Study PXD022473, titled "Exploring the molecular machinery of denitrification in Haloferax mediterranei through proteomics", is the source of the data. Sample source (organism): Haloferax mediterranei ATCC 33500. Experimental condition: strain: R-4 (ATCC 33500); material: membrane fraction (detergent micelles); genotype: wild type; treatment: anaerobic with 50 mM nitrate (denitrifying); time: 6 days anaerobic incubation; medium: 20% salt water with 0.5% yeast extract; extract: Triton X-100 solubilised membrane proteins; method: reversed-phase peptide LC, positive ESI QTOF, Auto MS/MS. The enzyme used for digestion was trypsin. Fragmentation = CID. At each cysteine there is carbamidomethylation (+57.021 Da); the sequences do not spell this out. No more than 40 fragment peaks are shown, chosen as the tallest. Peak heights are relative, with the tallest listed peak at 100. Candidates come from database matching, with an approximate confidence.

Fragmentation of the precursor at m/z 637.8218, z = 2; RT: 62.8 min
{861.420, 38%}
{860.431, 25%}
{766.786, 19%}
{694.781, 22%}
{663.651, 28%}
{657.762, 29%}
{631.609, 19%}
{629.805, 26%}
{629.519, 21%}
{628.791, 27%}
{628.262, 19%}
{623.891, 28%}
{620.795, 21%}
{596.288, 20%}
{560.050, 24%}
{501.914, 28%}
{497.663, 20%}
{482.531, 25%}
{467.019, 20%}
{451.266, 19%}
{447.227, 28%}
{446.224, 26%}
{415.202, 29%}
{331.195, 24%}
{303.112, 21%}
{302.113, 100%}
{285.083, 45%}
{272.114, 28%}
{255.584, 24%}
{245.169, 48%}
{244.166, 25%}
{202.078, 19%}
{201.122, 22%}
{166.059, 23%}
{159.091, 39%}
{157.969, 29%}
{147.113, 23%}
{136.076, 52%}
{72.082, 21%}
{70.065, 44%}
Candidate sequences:
- WDIETAIN[Deamidated]SPK 0.99
Modified residues: deamidation on N8 | Molecular formula: C57H87N13O20 | Species: Haloferax mediterranei | Neutral mass: 1273.629 Da | Residues whose order the peaks leave open: W1-D2, E4-I7
Assignments: 70.065 (imm. P) | 147.113 (y1) | 159.091 (imm. W) | 244.166 (y2) | 302.113 (b2) | 331.195 (y3) | 446.224 (y4) | 860.431 (y8)